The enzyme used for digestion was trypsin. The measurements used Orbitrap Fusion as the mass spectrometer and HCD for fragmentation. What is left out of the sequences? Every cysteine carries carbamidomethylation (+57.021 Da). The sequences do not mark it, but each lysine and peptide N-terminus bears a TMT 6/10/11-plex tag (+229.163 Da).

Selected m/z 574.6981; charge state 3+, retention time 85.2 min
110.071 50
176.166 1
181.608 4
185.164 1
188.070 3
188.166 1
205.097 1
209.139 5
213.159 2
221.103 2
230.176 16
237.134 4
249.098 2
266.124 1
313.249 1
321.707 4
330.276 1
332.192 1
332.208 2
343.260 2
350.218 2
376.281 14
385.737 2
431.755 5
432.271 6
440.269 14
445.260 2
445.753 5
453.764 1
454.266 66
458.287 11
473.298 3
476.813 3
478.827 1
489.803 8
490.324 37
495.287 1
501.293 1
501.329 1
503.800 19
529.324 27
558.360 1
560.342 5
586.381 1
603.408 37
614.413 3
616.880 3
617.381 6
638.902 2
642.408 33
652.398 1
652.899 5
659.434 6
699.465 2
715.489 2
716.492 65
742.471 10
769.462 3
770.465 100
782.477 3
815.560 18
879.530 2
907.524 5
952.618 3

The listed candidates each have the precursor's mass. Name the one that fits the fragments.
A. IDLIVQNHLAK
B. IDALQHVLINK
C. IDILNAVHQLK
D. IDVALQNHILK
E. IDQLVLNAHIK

Answer: B, IDALQHVLINK.

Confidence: 99%
Annotated peaks: 770.47 b5, 454.27 b6(2+), 716.49 y4, 110.07 imm. H, 490.32 y2, 603.41 y3, 642.41 b4, 529.32 b3, 503.80 b7(2+), 815.56 y5, 376.28 y1, 440.27 b2-H2O, 458.29 b2, 742.47 a5, 209.14 int HV-CO, 445.75 b6-NH3(2+), 560.34 b8(2+), 907.52 b6, 237.13 int HV, 614.41 a4, 473.30 y2-NH3, 952.62 y6, 476.81 y6(2+), 616.88 b9(2+), 343.26 b1, 699.47 y4-NH3, 445.26 b6-H2O(2+), 213.16 int VL, 879.53 a6, 350.22 int HVL, 501.33 a3, 185.16 int VL-CO, 586.38 y3-NH3, 495.29 b7-NH3(2+), 266.12 int QH